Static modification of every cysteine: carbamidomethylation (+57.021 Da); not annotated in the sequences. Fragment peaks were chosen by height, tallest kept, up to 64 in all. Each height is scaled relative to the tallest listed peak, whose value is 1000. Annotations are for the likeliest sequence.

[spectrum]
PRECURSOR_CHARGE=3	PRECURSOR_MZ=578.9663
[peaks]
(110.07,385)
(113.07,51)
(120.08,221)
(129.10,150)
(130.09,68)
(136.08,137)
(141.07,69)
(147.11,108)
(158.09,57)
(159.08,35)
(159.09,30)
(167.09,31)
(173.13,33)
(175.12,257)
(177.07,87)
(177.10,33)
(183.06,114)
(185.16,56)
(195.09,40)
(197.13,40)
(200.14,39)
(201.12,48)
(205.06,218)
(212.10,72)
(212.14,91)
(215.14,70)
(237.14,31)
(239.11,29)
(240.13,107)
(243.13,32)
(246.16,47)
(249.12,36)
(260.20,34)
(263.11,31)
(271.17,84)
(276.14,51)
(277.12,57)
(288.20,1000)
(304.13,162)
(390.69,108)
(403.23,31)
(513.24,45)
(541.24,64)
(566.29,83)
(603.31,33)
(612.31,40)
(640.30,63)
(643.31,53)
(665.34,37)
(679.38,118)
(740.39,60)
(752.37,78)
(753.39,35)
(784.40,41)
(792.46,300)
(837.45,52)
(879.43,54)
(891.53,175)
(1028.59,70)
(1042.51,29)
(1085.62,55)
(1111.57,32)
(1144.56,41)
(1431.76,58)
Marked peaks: 288.20 -> y2 | 110.07 -> immonium H | 792.46 -> y6 | 175.12 -> y1 | 205.06 -> b2 | 891.53 -> y7 | 304.13 -> b3 | 136.08 -> immonium Y | 679.38 -> y5 | 240.13 -> b3-CH4SO | 177.07 -> a2 | 566.29 -> y4 | 1028.59 -> y8 | 141.07 -> b2-CH4SO | 1431.76 -> y13 | 158.09 -> y1-NH3 | 1085.62 -> y9 | 879.43 -> b10-CH4SO | 643.31 -> b8-CH4SO | 276.14 -> a3 | 195.09 -> int GH | 159.08 -> int GT | 403.23 -> y3 | 237.14 -> int HV | 167.09 -> int GH-CO
Call: M[Oxidation]GVGTSTGHVLLYDIR
How sure: very high
Alternatives: none
Molecular formula: C75H123N21O24S
Explained intensity: 61%
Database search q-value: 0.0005
Organism: Spodoptera frugiperda
Precursor neutral mass: 1733.877 Da
Residues the ladder does not order: M1-G2, G4-T7

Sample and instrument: Organisms in this study: Spodoptera frugiperda and Trichoplusia ni. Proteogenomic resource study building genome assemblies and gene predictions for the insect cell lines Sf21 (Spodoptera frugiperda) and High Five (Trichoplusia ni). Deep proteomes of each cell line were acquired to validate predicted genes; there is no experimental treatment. Recorded for this sample: strain: Sf21; material: cells; extract: tryptic peptides, high pH reversed-phase prefractionated; method: MaxQuant Andromeda peak list, HCD FTMS. The digest was prepared with trypsin. Peaks come from MaxQuant's processed lists, in which most multiply charged fragments are given as 1+.